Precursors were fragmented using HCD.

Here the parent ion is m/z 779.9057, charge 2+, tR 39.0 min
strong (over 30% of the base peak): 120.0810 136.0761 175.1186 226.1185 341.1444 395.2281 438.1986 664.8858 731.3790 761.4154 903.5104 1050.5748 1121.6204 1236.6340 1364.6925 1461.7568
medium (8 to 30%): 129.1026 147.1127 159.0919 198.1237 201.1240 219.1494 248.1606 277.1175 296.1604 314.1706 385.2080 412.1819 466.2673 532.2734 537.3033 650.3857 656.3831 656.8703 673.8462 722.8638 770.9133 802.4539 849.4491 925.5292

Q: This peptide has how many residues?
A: 13 residues.

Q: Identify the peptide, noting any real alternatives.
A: PPQDAFTTQWLVR (prob. 99%)

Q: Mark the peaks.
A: 120.0810 is Imm-F | 159.0919 is Imm-W | 175.1186 is y1 | 198.1237 is internal-PQ-CO | 226.1185 is internal-PQ | 341.1444 is internal-PQD | 412.1819 is internal-PQDA | 438.1986 is b4 | 673.8462 is y11-H2O²⁺ | 722.8638 is y12-NH3²⁺ | 731.3790 is y12²⁺ | 770.9133 is precursor-H2O²⁺ | 802.4539 is y6 | 903.5104 is y7 | 1050.5748 is y8 | 1121.6204 is y9 | 1236.6340 is y10 | 1364.6925 is y11 | 1461.7568 is y12

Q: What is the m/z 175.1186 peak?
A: The signal at m/z 175.1186 is annotated y1: the last residue (R), charge 1+.